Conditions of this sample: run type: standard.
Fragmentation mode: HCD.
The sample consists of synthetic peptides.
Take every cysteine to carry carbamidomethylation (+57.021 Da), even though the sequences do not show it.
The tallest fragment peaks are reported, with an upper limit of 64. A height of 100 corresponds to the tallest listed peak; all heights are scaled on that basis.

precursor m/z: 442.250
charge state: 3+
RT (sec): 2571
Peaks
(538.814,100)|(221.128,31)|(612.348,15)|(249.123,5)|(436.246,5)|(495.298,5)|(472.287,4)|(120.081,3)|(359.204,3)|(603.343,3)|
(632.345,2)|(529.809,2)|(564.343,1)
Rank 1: TFSFRTLISPR
Posterior probability: 99%
Alternatives: nothing close
PTMs: none; Molecular formula: C61H97N17O16; Calculated monoisotopic mass: 1323.7299 Da; Share of listed intensity explained: 98%; Precursor neutral mass: 1323.728 Da; Residues the ladder does not order: F4-L7, S9-R11
Assigned peaks:
mz,ion
359.20,y(3)
472.29,y(4)
495.30,y(8)²⁺
538.81,y(9)²⁺
612.35,y(10)²⁺
249.12,b(2)
529.81,y(9)-H2O²⁺
603.34,y(10)-H2O²⁺
221.13,a(2)
436.25,p-H2O³⁺
120.08,Imm-F